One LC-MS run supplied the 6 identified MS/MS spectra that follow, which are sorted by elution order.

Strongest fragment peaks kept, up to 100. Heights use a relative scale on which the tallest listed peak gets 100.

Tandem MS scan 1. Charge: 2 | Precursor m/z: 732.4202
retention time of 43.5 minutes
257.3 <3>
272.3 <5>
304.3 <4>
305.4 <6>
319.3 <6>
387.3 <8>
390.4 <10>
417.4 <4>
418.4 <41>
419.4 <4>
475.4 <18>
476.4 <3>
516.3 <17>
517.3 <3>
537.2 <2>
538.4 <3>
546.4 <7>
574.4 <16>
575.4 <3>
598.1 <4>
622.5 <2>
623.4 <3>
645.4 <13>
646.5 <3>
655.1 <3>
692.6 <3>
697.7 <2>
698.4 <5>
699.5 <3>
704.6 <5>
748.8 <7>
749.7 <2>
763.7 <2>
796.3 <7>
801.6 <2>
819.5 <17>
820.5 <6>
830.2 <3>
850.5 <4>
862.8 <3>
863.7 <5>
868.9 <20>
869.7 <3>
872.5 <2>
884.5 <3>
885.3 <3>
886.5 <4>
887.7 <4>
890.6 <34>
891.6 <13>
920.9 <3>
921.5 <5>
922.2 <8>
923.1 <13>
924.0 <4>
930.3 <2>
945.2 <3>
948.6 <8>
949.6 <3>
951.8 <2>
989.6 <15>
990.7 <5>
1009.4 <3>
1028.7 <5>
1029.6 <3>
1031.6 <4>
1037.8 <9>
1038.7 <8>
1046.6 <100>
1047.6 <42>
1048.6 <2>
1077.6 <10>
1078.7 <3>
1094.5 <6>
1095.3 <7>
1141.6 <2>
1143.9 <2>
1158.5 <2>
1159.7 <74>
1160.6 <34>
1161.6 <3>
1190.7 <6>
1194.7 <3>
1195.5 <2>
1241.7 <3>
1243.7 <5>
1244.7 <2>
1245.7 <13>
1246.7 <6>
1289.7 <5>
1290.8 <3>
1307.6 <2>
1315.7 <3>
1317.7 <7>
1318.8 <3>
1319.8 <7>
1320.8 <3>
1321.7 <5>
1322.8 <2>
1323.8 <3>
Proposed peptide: [iTRAQ8plex]-IGVASSEELVR (99%)
Molecular formula: C56[13C]7H110N17[15N]O21 | Error: -2.7 ppm | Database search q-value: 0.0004 | Order not shown by the fragments: A4-E7
Identified fragments: 1046.6 y10 | 1047.6 y10 M+1 | 418.4 b1 | 890.6 y8 | 475.4 b2 | 516.3 y4 | 819.5 y7 or b6 | 574.4 b3 | 989.6 y9 | 891.6 y8 M+1 | 645.4 y5 or b4 | 1077.6 b8 | 390.4 a1 | 387.3 y3 | 948.6 b7 | 546.4 a3 | 1190.7 b9 | 1289.7 b10 | 990.7 y9 M+1 | 419.4 b1 M+1 | 575.4 b3 M+1 | 1290.8 b10 M+1 | 1078.7 b8 M+1 | 517.3 y4 M+1 | 476.4 b2 M+1 | 949.6 b7 M+1 | 257.3 y2-NH3 | 872.5 y8-H2O

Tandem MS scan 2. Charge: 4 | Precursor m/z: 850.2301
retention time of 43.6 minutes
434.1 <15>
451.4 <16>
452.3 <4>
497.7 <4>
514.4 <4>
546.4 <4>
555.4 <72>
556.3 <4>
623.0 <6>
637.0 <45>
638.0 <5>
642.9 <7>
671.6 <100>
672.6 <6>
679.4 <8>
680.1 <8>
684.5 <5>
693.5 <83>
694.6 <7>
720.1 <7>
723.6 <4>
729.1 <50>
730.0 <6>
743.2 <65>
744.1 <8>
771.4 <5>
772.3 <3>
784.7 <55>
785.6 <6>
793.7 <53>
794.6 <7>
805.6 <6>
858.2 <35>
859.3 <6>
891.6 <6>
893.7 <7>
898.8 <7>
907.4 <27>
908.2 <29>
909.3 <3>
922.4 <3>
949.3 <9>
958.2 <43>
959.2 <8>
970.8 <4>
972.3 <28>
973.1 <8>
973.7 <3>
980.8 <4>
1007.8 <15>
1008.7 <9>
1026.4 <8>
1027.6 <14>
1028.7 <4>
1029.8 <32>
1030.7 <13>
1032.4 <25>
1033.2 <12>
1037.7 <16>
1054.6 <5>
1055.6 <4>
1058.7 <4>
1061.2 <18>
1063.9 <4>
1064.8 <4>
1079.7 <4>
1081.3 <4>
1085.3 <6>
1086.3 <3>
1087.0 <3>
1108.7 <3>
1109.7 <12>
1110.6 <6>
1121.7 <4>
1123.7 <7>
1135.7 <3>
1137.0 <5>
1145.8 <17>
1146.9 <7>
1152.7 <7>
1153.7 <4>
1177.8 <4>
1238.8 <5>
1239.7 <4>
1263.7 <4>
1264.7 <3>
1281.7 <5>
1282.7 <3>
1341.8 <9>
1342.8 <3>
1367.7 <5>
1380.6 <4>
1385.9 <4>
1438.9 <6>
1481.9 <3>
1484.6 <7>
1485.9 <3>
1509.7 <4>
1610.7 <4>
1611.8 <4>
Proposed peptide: [iTRAQ8plex]-EK[iTRAQ8plex]GADYLVTEVENGGSLGSK[iTRAQ8plex]K[iTRAQ8plex] (99%)
Molecular formula: C121[13C]28H249N37[15N]4O47 | Error: -7.7 ppm | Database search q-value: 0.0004 | Order not shown by the fragments: E1-D5, T9-E10, V11-E12, G14-L17, S19-K20
Identified fragments: 671.6 y8^2 or y14^3 | 693.5 b7^2 | 555.4 b5^2 | 743.2 b8^2 | 637.0 b6^2 | 858.2 b10^2 | 972.3 b12^2 | 907.4 b11^2 or y12^2 | 451.4 y1 | 434.1 b1 or b2^2 | 1027.6 y4 | 1109.7 b5 | 1341.8 y8 | 1110.6 b5 M+1 | 970.8 y3 | 1385.9 b7 | 1028.7 y4 M+1 | 452.3 y1 M+1 | 1342.8 y8 M+1

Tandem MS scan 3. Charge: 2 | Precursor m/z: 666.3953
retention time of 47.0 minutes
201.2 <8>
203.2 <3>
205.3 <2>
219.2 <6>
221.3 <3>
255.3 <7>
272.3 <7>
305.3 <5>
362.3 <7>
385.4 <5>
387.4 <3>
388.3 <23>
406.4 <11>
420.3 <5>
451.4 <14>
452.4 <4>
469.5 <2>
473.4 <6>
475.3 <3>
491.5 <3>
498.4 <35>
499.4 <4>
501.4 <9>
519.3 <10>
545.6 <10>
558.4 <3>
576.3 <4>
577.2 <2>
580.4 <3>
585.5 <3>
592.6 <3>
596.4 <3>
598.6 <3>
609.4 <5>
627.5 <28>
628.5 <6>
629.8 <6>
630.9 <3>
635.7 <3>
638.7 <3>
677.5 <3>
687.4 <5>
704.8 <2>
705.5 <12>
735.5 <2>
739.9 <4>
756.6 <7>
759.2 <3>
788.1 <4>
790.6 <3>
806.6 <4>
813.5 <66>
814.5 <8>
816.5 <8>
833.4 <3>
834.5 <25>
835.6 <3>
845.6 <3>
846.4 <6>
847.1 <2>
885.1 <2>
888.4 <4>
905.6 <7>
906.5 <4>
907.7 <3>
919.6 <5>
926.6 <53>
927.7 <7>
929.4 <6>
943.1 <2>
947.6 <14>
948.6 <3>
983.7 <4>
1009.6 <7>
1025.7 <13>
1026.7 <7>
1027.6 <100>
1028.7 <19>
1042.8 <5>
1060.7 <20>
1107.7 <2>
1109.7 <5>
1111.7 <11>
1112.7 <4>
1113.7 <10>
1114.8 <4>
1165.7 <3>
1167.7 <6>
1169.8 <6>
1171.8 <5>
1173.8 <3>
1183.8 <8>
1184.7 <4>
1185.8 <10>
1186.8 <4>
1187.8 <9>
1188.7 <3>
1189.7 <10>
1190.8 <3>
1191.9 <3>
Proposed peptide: [iTRAQ8plex]-TIGEELLPR (99%)
Molecular formula: C52[13C]7H102N15[15N]O18 | Error: -0.2 ppm | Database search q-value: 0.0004 | Order not shown by the fragments: P8-R9
Identified fragments: 813.5 y7 | 926.6 y8 | 498.4 y4 | 627.5 y5 | 834.5 b5 | 1060.7 b7 | 947.6 b6 | 705.5 b4 | 406.4 b1 | 519.3 b2 | 501.4 b2-H2O | 814.5 y7 M+1 | 816.5 b5-H2O | 272.3 y2 | 927.7 y8 M+1 | 756.6 y6 | 628.5 y5 M+1 | 385.4 y3 | 919.6 a6 | 687.4 b4-H2O | 576.3 b3 | 499.4 y4 M+1 | 491.5 a2 | 558.4 b3-H2O | 677.5 a4 | 948.6 b6 M+1 | 835.6 b5 M+1

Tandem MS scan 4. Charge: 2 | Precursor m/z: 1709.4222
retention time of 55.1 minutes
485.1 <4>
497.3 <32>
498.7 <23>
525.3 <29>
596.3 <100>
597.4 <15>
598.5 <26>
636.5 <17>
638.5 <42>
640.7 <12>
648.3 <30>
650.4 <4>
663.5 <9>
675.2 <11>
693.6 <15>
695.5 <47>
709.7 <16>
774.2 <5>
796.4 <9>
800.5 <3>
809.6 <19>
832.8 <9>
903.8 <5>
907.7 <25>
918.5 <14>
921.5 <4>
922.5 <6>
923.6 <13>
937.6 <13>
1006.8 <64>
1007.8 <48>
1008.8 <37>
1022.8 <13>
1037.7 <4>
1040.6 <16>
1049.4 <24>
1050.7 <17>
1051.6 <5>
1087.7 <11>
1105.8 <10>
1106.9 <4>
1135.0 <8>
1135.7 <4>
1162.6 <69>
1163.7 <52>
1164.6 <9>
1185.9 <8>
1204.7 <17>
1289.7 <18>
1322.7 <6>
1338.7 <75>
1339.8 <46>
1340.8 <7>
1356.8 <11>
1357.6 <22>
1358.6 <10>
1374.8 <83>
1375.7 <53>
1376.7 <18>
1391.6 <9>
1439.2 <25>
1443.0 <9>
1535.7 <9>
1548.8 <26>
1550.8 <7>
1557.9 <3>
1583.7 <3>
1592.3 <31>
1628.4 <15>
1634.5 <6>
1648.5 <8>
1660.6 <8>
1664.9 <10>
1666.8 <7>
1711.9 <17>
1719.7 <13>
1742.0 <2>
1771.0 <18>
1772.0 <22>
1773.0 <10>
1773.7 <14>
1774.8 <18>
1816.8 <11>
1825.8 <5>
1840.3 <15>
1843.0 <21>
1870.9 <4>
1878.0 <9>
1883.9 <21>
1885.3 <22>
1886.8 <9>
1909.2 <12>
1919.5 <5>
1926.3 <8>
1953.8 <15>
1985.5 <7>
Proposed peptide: [iTRAQ8plex]-GYLGPEQLPDC[Carbamidomethyl]LK[iTRAQ8plex]GC[Carbamidomethyl]DVVVIPAGVPR (99%)
Molecular formula: C138[13C]14H249N39[15N]2O43S2 | Error: -3.3 ppm | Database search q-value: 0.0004 | Order not shown by the fragments: G1-Y2, P5-E6, P9-D10, G14-D16, V18-I20, P21-R26
Identified fragments: 596.3 y6 | 1374.8 b10 | 1338.7 y13 | 1162.6 b8 | 1006.8 y10 | 1375.7 b10 M+1 | 1163.7 b8 M+1 | 1007.8 y10 M+1 | 695.5 b4 | 1339.8 y13 M+1 | 638.5 b3 | 497.3 a2 | 525.3 b2 | 907.7 y9 | 1049.4 b7 | 1357.6 b10-NH3 | 1772.0 y14 M+1 | 1883.9 y15 | 1771.0 y14 | 597.4 y6 M+1 | 1022.8 y16^2 | 1356.8 b10-H2O | 1358.6 b10-NH3 M+1 | 921.5 b6

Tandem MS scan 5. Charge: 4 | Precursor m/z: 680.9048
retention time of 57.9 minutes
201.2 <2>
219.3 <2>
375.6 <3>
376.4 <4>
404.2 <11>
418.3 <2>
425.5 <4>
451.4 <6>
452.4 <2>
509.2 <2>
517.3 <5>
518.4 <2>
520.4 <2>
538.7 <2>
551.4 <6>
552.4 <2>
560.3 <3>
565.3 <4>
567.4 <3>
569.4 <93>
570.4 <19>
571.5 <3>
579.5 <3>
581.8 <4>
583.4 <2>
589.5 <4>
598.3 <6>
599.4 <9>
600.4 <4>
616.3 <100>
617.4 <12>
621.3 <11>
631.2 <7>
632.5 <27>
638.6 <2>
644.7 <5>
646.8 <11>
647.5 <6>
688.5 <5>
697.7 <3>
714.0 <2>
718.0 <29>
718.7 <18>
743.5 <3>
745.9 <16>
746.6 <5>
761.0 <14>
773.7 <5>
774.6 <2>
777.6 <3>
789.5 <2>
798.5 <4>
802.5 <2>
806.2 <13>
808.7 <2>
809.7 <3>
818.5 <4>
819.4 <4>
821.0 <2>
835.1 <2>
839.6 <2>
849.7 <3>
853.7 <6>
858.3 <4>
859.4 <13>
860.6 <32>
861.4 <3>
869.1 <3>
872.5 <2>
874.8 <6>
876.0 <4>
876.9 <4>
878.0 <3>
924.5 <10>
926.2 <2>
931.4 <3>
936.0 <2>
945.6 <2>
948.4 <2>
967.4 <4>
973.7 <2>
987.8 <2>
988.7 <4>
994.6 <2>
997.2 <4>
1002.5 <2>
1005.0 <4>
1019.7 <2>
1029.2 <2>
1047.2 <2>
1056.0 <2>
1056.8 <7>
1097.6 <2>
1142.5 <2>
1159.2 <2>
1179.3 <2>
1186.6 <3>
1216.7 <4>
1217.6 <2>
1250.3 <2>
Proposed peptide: [iTRAQ8plex]-VLDLDLFRVDK[iTRAQ8plex]GGDPALIR (99%)
Molecular formula: C109[13C]14H206N32[15N]2O34 | Error: +2.0 ppm | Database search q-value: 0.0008 | Order not shown by the fragments: F7-V9, G12-D14, P15-R19
Identified fragments: 616.3 y9^2 | 569.4 y5 | 860.6 b5 | 632.5 b3 | 570.4 y5 M+1 | 745.9 b10^2 | 806.2 b17-H2O^3 or b17-NH3^3 | 404.2 b1 | 621.3 y14^3 | 874.8 y13^2 | 517.3 b2 | 688.5 b9^2 | 798.5 y8 | 376.4 a1 | 988.7 y15^2 | 861.4 b5 M+1 | 973.7 b6

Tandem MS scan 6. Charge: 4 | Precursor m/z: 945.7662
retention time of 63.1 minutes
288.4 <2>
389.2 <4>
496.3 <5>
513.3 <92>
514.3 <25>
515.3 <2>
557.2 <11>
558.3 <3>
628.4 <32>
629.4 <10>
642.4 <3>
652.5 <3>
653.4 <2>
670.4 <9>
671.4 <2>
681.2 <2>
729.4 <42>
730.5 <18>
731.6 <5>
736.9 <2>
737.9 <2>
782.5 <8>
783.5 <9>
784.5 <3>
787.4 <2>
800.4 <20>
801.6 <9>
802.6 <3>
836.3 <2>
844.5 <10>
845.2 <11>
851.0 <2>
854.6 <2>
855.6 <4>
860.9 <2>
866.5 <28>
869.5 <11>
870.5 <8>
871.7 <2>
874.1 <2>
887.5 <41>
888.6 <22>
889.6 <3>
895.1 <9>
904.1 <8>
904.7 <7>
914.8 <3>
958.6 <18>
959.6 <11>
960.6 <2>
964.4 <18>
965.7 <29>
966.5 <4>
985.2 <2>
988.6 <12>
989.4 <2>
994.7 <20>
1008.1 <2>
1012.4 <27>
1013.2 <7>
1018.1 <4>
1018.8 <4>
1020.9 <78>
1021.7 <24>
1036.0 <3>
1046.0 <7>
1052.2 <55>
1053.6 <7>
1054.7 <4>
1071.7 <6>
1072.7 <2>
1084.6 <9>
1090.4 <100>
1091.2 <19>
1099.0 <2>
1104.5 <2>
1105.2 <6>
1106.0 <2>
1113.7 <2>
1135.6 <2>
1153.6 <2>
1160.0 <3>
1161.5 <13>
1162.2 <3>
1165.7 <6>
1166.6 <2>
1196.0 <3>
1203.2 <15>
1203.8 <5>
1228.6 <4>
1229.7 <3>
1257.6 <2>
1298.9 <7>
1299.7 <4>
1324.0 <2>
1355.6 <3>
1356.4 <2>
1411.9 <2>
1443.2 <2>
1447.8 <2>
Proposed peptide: [iTRAQ8plex]-RATEQLQTALRDPAALPALC[Carbamidomethyl]DLLASATDPQIR (99%)
Molecular formula: C155[13C]7H275N48[15N]O52S | Error: +1.3 ppm | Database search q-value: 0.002 | Order not shown by the fragments: R1-A9, L10-L16, P17-L19, C20-D21, P29-Q30, I31-R32
Identified fragments: 1090.4 b28^3 | 513.3 y4 | 1020.9 b16^2 | 729.4 y6 | 887.5 y8 | 628.4 y5 | 866.5 b21^3 | 514.3 y4 M+1 | 888.6 y8 M+1 | 800.4 y7 | 964.4 y27^3 or b15^2 | 730.5 y6 M+1 | 958.6 y9 | 1161.5 b19^2 | 869.5 y8-H2O | 959.6 y9 M+1 | 844.5 b12^2 or y24-H2O^3 | 629.4 y5 M+1 | 801.6 y7 M+1 | 783.5 y7-NH3 | 904.1 b22^3 | 782.5 y7-H2O | 1298.9 b21^2 | 1053.6 y10-H2O | 1071.7 y10 | 496.3 y4-NH3 | 652.5 b9^2 | 784.5 y7-NH3 M+1 | 288.4 y2 | 1411.9 b23^2 | 1113.7 b7-H2O | 1072.7 y10 M+1

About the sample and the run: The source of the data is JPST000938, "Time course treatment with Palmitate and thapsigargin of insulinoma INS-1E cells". The sample comes from Rattus rattus. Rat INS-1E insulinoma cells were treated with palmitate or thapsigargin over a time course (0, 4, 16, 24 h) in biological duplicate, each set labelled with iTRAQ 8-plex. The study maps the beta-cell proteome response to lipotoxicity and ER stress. Experimental condition: material: INS-1E insulinoma cells; strain: INS-1E. The enzyme used for digestion was trypsin. The mass spectrometer used was LTQ Orbitrap Velos, with CID as the fragmentation method. Low-resolution MS/MS; allow 0.5 m/z on fragment masses.